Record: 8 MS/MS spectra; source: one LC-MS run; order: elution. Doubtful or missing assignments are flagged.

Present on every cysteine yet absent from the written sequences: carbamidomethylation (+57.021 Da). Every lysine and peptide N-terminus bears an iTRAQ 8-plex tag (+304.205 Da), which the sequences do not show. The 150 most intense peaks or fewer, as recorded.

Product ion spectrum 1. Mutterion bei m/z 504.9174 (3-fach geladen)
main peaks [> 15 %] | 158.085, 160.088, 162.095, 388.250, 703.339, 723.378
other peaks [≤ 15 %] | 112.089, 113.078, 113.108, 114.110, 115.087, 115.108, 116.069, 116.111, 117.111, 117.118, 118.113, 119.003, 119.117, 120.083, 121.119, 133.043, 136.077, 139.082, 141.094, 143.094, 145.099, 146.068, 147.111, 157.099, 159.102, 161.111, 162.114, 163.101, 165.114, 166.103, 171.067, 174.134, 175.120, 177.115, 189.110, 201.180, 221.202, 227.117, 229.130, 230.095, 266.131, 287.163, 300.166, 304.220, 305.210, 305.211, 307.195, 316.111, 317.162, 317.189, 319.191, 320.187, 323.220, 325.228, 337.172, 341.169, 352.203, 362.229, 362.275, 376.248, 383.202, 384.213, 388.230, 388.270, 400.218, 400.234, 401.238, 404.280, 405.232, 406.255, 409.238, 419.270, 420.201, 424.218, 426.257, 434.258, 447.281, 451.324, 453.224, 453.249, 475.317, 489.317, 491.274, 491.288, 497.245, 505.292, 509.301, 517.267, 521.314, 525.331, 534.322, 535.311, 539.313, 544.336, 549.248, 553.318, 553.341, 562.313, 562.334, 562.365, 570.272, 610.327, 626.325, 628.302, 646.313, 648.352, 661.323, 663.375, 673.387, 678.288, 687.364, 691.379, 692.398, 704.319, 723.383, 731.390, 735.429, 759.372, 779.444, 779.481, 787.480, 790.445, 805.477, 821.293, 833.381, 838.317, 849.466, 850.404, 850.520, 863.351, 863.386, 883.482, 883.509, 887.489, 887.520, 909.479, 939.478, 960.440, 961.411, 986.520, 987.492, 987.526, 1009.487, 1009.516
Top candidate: TFPCGEEAAAR
How sure: fairly high
Also possible: none
PTMs: only the fixed ones
Molecular formula: C57[13C]7H101N18[15N]O21S
Backbone bonds with an ion: 9 of 10
Protein's organism: Mus musculus
Neutral mass: 1511.730 Da
Residues the ladder does not order: none
Assignments: 175.120 (y1 +R), 317.189 (y3 +AA), 159.102 (y3 2+), 388.230 (y4 +A), 517.267 (y5 +E), 646.313 (y6 +E), 703.339 (y7 +G), 863.351 (y8 +C), 406.255 (b1 +T), 553.318 (b2 +F), 229.130 (y2-NH3), 300.166 (y3-NH3), 628.302 (y6-H2O), 535.311 (b2-H2O), 525.331 (a2), 133.043 (C(cam) immonium), 305.211 (tag ion), 113.108 (reporter ion), 114.110 (reporter ion), 115.108 (reporter ion), 116.111 (reporter ion), 117.111 (reporter ion), 117.118 (reporter ion), 118.113 (reporter ion), 119.117 (reporter ion), 121.119 (reporter ion)
Likely co-fragmented peptide: EGALCEENMR, charge 3, m/z 504.91; its peaks: 420.201 (y3), 491.274 (b2), 562.313 (b3), 678.288 (y5), 838.317 (y6)

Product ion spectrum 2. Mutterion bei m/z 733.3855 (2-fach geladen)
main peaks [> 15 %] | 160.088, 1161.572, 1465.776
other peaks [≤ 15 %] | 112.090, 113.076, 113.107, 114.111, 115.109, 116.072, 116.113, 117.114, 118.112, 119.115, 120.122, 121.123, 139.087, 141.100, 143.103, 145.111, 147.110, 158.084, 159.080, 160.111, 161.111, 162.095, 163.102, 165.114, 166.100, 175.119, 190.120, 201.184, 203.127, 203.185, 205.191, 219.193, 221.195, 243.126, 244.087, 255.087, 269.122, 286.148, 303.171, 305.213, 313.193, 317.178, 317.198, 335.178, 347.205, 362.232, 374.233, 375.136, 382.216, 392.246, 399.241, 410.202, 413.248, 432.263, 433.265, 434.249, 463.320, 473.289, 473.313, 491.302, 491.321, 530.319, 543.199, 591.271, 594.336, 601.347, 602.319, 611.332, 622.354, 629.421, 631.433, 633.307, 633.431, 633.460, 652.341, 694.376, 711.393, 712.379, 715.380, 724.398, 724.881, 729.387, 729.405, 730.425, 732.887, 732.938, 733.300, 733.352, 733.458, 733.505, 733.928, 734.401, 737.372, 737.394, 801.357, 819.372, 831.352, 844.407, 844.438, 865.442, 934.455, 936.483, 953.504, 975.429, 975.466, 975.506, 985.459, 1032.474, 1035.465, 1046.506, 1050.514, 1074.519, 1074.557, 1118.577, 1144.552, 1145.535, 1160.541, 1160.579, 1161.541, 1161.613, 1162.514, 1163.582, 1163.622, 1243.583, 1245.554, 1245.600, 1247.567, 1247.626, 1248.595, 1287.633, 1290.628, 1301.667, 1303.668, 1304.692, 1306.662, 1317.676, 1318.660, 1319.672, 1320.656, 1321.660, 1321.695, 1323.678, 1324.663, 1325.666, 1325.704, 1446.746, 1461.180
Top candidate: SVMDQANLQR
How sure: high
Also possible: none
PTMs: only the fixed ones
Molecular formula: C53[13C]7H104N19[15N]O20S
Backbone bonds with an ion: 9 of 9
Protein's organism: Mus musculus
Neutral mass: 1464.756 Da
Residues the ladder does not order: none
Assignments: 175.119 (y1 +R), 601.347 (y5), 729.405 (y6 +Q), 844.438 (y7 +D), 975.466 (y8 +M), 1074.519 (y9 +V), 392.246 (b1 +S), 491.321 (b2 +V), 622.354 (b3 +M), 737.372 (b4 +D), 865.442 (b5 +Q), 936.483 (b6 +A), 1050.514 (b7 +N), 1163.622 (b8 +L), 286.148 (y2-NH3), 399.241 (y3-NH3), 712.379 (y6-NH3), 473.313 (b2-H2O), 463.320 (a2), 724.398 (p-H2O 2+), 724.881 (p-NH3 2+), 1465.776 (p), 305.213 (tag ion), 113.107 (reporter ion), 114.111 (reporter ion), 115.109 (reporter ion), 116.113 (reporter ion), 117.114 (reporter ion), 118.112 (reporter ion), 119.115 (reporter ion), 120.122 (reporter ion)

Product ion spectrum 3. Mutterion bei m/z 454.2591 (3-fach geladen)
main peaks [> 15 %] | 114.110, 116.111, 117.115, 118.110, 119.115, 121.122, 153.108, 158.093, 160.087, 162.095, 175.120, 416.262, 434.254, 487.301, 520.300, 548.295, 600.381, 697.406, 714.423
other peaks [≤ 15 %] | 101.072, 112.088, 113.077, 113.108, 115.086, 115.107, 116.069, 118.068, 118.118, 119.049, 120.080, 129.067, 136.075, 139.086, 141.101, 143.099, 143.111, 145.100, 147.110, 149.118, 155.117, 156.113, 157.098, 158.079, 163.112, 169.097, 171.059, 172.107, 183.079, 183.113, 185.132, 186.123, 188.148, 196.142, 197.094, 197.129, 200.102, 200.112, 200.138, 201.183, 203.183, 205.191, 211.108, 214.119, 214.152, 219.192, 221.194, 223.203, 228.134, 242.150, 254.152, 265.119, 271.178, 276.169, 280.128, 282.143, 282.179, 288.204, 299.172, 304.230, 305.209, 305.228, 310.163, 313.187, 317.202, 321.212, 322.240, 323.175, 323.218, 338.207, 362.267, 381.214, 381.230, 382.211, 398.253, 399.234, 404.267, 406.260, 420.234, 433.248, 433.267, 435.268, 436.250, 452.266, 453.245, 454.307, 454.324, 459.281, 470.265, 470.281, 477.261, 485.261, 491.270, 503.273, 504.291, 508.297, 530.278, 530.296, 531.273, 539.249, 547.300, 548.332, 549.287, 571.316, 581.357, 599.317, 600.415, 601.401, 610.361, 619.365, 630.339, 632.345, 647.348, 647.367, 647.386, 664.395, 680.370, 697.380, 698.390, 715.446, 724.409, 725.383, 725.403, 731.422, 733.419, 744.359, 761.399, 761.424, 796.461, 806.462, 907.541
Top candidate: ENVNLAQIR
How sure: fairly high
Also possible: none
PTMs: only the fixed ones
Molecular formula: C51[13C]7H101N18[15N]O18
Backbone bonds with an ion: 8 of 8
Protein's organism: Mus musculus
Neutral mass: 1359.755 Da
Residues the ladder does not order: none
Assignments: 175.120 (y1 +R), 288.204 (y2 +I), 416.262 (y3 +Q), 487.301 (y4 +A), 600.381 (y5 +L), 714.423 (y6 +N), 434.254 (b1 +E), 548.295 (b2 +N), 647.367 (b3 +V), 761.399 (b4 +N), 158.093 (y1-NH3), 271.178 (y2-NH3), 398.253 (y3-H2O), 399.234 (y3-NH3), 470.265 (y4-NH3), 697.406 (y6-NH3), 796.461 (y7-NH3), 530.296 (b2-H2O), 531.273 (b2-NH3), 630.339 (b3-NH3), 406.260 (a1), 520.300 (a2), 619.365 (a3), 733.419 (a4), 172.107 (internal-AQ-CO), 186.123 (internal-NV-CO), 200.102 (internal-AQ), 200.138 (internal-NL-CO), 214.119 (internal-NV), 228.134 (internal-NL), 242.150 (internal-QI), 299.172 (internal-NLA), 313.187 (internal-LAQ), 101.072 (Q immonium), 112.088 (R-NH3 immonium), 113.108 (reporter ion), 114.110 (reporter ion), 115.107 (reporter ion), 116.111 (reporter ion), 117.115 (reporter ion), 118.110 (reporter ion), 118.118 (reporter ion), 119.115 (reporter ion), 121.122 (reporter ion)

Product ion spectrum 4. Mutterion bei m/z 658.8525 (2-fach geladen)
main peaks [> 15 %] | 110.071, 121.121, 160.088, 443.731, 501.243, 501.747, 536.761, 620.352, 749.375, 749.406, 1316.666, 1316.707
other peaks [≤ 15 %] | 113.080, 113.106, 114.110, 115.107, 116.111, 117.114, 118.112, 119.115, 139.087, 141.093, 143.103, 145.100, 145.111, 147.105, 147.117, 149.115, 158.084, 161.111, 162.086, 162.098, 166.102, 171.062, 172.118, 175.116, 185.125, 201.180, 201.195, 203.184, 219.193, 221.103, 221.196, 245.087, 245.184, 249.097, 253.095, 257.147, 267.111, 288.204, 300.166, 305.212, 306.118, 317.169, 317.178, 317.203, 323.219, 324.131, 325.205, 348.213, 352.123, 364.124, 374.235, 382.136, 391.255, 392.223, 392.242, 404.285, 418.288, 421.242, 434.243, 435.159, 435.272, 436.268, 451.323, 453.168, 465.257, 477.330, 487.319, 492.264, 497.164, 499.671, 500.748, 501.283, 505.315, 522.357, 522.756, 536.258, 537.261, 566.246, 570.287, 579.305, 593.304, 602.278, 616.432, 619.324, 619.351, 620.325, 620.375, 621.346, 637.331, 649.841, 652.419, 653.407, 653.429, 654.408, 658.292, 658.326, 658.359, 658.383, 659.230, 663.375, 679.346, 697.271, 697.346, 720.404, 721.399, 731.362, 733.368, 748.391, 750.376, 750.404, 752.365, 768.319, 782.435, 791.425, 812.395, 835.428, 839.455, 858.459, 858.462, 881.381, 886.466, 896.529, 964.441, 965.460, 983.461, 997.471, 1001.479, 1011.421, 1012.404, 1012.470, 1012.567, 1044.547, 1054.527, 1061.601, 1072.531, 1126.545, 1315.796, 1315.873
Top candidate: SIDEHDAII
How sure: high
Also possible: none
PTMs: only the fixed ones
Molecular formula: C50[13C]7H93N14[15N]O20
Backbone bonds with an ion: 6 of 8
Protein's organism: Mus musculus
Neutral mass: 1315.690 Da
Residues the ladder does not order: I2-D3, E4-H5
Assignments: 245.184 (y2 +II), 697.346 (y6), 392.242 (b1 +S), 620.352 (b3 +ID), 443.731 (b5 2+ +EH), 1001.479 (b6 +D), 501.243 (b6 2+), 536.761 (b7 2+ +A), 593.304 (b8 2+ +I), 487.319 (b2-H2O), 983.461 (b6-H2O), 477.330 (a2), 649.841 (p-H2O 2+), 324.131 (internal-HDA), 364.124 (internal-DEH-H2O), 382.136 (internal-DEH), 453.168 (internal-EHDA), 497.164 (internal-DEHD), 110.071 (H immonium), 305.212 (tag ion), 113.106 (reporter ion), 114.110 (reporter ion), 115.107 (reporter ion), 116.111 (reporter ion), 117.114 (reporter ion), 118.112 (reporter ion), 119.115 (reporter ion), 121.121 (reporter ion), 501.747 (b6 2+ isotope), 537.261 (b7 2+ isotope)

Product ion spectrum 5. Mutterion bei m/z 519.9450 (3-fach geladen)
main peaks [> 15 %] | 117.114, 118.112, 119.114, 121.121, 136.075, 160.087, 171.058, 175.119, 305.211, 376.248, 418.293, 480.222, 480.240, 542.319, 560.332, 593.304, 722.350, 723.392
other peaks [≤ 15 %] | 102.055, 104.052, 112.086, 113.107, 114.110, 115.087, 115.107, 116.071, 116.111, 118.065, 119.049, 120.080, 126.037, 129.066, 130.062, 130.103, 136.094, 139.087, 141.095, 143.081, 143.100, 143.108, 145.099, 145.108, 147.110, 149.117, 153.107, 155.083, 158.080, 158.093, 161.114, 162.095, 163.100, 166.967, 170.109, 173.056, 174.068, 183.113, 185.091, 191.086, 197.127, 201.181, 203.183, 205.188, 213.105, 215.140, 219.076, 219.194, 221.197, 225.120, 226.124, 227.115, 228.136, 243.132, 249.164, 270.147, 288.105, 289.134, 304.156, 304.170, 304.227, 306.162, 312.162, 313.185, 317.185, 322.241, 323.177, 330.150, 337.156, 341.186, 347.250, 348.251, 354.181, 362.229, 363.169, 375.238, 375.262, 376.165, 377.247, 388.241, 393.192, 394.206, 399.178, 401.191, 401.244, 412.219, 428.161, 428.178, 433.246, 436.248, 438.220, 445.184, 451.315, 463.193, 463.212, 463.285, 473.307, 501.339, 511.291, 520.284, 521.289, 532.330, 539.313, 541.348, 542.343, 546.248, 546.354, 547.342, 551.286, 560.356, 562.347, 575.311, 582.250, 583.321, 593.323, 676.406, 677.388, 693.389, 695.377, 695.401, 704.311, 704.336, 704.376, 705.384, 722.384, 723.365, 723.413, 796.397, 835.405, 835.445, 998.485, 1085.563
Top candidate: APSYLEISSMR
How sure: high
Also possible: none
PTMs: only the fixed ones
Molecular formula: C61[13C]7H112N17[15N]O21S
Backbone bonds with an ion: 10 of 10
Protein's organism: Mus musculus
Neutral mass: 1556.813 Da
Residues the ladder does not order: none
Assignments: 175.119 (y1 +R), 306.162 (y2 +M), 393.192 (y3 +S), 480.222 (y4 +S), 593.304 (y5 +I), 722.350 (y6 +E), 835.445 (y7 +L), 998.485 (y8 +Y), 376.248 (b1 +A), 473.307 (b2 +P), 560.332 (b3 +S), 723.392 (b4 +Y), 158.093 (y1-NH3), 289.134 (y2-NH3), 376.165 (y3-NH3), 463.193 (y4-NH3), 704.336 (y6-H2O), 542.319 (b3-H2O), 705.384 (b4-H2O), 348.251 (a1), 532.330 (a3), 695.401 (a4), 185.091 (internal-PS), 215.140 (internal-LE-CO), 243.132 (internal-LE), 102.055 (E immonium), 104.052 (M immonium), 112.086 (R-NH3 immonium), 136.075 (Y immonium), 305.211 (tag ion), 113.107 (reporter ion), 114.110 (reporter ion), 115.107 (reporter ion), 116.111 (reporter ion), 117.114 (reporter ion), 118.112 (reporter ion), 119.114 (reporter ion), 121.121 (reporter ion)

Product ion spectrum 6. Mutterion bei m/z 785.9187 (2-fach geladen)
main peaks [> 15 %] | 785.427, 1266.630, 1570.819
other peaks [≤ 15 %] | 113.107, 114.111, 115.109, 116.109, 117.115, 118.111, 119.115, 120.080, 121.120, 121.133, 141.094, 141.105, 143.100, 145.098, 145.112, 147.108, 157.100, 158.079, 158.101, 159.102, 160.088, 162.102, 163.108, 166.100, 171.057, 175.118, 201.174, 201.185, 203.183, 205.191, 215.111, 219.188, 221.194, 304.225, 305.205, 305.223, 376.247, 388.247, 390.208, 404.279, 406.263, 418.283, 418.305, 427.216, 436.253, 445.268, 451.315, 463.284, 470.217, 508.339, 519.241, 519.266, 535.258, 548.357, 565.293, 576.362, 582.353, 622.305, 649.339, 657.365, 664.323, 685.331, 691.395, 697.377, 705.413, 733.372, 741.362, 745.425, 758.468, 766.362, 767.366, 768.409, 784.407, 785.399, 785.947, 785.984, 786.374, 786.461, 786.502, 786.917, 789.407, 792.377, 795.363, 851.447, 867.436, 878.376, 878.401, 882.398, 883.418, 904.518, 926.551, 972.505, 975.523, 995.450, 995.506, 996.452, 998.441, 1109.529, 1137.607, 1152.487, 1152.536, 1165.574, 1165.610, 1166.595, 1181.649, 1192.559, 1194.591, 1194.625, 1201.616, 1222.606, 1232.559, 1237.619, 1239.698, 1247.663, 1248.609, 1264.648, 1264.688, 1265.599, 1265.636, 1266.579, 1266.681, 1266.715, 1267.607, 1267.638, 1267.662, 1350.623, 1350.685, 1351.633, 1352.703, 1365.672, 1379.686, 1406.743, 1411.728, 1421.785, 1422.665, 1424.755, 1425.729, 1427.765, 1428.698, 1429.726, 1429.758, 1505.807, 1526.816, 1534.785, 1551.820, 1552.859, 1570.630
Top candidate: TGLLSFEESQR
How sure: fairly high
Also possible: none
PTMs: only the fixed ones
Molecular formula: C61[13C]7H111N18[15N]O23
Backbone bonds with an ion: 8 of 10
Protein's organism: Mus musculus
Neutral mass: 1569.823 Da
Residues the ladder does not order: F6-E7, S9-Q10
Assignments: 175.118 (y1 +R), 390.208 (y3 +SQ), 519.241 (y4 +E), 795.363 (y6 +FE), 882.398 (y7 +S), 1165.574 (y10 +GLL), 406.263 (b1 +T), 463.284 (b2 +G), 576.362 (b3 +L), 1181.649 (b8), 445.268 (b2-H2O), 758.468 (b5-H2O), 1379.686 (b10-NH3), 113.107 (reporter ion), 114.111 (reporter ion), 115.109 (reporter ion), 116.109 (reporter ion), 117.115 (reporter ion), 118.111 (reporter ion), 119.115 (reporter ion), 121.120 (reporter ion)

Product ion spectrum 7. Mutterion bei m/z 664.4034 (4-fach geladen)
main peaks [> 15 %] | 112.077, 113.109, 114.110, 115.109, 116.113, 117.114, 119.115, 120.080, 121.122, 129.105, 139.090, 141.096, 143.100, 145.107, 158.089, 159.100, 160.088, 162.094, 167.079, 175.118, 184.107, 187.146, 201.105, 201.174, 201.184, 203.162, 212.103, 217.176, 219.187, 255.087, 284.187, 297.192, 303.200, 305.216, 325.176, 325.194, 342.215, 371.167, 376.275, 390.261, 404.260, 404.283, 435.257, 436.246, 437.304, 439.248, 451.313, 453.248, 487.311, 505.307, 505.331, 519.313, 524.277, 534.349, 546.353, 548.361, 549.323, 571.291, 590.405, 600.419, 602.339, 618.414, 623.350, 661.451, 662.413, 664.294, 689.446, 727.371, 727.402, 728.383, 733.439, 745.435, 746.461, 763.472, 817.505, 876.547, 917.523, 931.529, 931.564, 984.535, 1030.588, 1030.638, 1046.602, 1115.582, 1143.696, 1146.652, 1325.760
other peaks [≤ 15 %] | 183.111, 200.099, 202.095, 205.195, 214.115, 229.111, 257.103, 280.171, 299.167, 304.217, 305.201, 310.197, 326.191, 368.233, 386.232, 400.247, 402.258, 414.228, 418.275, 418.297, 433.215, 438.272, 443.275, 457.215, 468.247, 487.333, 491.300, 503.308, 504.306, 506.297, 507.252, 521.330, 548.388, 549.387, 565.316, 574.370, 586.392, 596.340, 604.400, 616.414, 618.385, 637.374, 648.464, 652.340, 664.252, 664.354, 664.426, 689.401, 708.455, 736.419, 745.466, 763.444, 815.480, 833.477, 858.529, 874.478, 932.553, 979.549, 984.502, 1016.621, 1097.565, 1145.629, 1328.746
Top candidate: LFPMKALGYFAVVTGK
How sure: low
Also possible: none
Neutral mass: 2653.584 Da
Assignments: 451.313 (y1 +K), 305.201 (y3 2+ +TG), 708.455 (y4 +V), 404.260 (y5 2+ +V), 623.350 (y9 2+), 931.564 (y12 2+ +KAL), 418.297 (b1 +L), 662.413 (b3 +FP), 815.480 (b9 2+), 491.300 (y2-NH3), 113.109 (reporter ion), 114.110 (reporter ion), 115.109 (reporter ion), 116.113 (reporter ion), 117.114 (reporter ion), 119.115 (reporter ion), 121.122 (reporter ion)

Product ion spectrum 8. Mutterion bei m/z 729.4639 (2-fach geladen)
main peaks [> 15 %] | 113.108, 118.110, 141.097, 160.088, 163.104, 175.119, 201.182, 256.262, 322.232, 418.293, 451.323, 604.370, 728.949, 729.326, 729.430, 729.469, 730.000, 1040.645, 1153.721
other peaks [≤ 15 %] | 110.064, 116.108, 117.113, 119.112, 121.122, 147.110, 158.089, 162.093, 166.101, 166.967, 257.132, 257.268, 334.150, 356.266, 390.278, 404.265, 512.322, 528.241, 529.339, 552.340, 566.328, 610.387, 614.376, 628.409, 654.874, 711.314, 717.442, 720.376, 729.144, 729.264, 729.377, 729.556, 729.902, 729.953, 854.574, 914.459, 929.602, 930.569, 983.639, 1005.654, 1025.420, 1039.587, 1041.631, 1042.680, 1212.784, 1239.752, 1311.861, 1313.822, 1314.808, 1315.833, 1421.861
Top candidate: IGEILVLVAAR
How sure: high
Also possible: none
PTMs: only the fixed ones
Molecular formula: C60[13C]7H120N17[15N]O17
Backbone bonds with an ion: 9 of 10
Protein's organism: Mus musculus
Neutral mass: 1456.913 Da
Residues the ladder does not order: V8-A9
Assignments: 175.119 (y1 +R), 529.339 (y5), 628.409 (y6 +V), 854.574 (y8 +IL), 983.639 (y9 +E), 1040.645 (y10 +G), 418.293 (b1 +I), 604.370 (b3 +GE), 717.442 (b4 +I), 929.602 (b6 +LV), 1042.680 (b7 +L), 1212.784 (b9 +VA), 512.322 (y5-NH3), 729.469 (p 2+), 113.108 (reporter ion), 116.108 (reporter ion), 117.113 (reporter ion), 118.110 (reporter ion), 119.112 (reporter ion), 121.122 (reporter ion)

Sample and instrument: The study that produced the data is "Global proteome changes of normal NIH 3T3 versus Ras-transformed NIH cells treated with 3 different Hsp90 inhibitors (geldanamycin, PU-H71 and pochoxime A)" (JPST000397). Sample organism: Mus musculus. Sample details: material: cultured fibroblast cells; time: 24 h treatment; medium: DMEM with 10% fetal bovine serum; mixed in run: normal NIH-3T3 and Ras-transformed NIH-3T3 cells treated with vehicle (DMSO), geldanamycin, PU-H71 or pochoxime A. Protease for the digest: trypsin. Which instrument? TripleTOF 5600.